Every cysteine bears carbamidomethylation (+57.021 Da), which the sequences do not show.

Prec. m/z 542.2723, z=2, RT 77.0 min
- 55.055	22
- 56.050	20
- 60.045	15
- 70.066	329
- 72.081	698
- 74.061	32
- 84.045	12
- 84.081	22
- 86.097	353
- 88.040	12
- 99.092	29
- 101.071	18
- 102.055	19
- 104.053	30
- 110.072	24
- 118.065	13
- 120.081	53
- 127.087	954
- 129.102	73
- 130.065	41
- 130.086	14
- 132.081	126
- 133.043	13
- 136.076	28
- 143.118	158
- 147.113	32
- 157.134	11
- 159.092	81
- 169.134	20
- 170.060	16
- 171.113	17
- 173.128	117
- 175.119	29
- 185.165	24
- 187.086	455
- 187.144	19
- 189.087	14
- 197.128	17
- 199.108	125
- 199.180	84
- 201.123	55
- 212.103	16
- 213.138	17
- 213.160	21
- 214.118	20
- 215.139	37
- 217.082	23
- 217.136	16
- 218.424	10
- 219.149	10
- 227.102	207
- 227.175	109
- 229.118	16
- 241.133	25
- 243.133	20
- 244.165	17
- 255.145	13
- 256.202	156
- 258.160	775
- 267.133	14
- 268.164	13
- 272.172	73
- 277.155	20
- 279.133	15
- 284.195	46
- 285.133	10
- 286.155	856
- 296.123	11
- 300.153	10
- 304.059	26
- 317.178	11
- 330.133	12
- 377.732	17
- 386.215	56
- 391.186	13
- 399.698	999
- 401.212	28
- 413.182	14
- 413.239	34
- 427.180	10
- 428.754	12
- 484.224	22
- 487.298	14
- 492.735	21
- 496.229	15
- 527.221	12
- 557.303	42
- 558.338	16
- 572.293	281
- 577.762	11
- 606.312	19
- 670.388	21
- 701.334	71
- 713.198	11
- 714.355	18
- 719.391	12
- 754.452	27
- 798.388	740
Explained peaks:
175.119	y1
272.172	y2
386.215	y3
572.293	y4
701.334	y5
798.388	y6
399.698	y6++
492.735	y7++
286.155	b2
255.145	y2-NH3
391.186	y6-NH3++
484.224	y7-NH3++
258.160	a2
199.108	internal PE-CO
212.103	internal NP
227.102	internal PE
413.182	internal WPE
527.221	internal PEWN
70.066	imm P
72.081	imm V
84.045	imm E-H2O
102.055	imm E
159.092	imm W
Putative peptide: VWPEWNPR (99%)
Modified residues: none | Chemical formula: C52H70N14O12 | Calculated monoisotopic mass: 1082.5298 Da | Error: +0.3 ppm | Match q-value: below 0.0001 | Source protein: Aminopeptidase 2 (CNAG_04009, J9VLP9) | Neutral mass: 1082.530 Da | Stretches of unproven order: none

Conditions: Organism(s): Cryptococcus neoformans VNI. Sample details: strain: clinical isolate 2807 (VNI); material: cytoplasmic protein extract of yeast cells; medium: minimal medium. Peptides were generated by digestion with trypsin. Recorded on Q Exactive HF.